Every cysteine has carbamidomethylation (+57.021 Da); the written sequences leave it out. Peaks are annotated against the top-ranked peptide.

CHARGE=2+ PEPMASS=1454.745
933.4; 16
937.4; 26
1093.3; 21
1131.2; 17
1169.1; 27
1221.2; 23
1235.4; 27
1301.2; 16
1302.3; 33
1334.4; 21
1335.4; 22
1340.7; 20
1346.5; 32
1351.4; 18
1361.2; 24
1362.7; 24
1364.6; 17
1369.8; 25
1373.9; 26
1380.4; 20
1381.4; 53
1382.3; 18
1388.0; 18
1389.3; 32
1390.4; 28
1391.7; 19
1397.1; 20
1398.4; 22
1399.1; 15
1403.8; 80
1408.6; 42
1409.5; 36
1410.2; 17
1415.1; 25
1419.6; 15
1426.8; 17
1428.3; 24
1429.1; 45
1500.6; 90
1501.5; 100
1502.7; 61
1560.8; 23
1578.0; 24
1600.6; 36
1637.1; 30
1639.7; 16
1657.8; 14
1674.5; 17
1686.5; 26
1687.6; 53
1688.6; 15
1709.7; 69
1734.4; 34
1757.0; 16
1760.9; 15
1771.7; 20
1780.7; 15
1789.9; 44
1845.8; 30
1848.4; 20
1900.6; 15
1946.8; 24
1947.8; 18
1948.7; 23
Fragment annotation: no assignments
Best candidate: unidentified
Measured neutral mass: 2907.475 Da

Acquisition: Proteolytic enzyme: trypsin. Fragmentation | CID. Expect fragment mass errors of up to 0.5 m/z.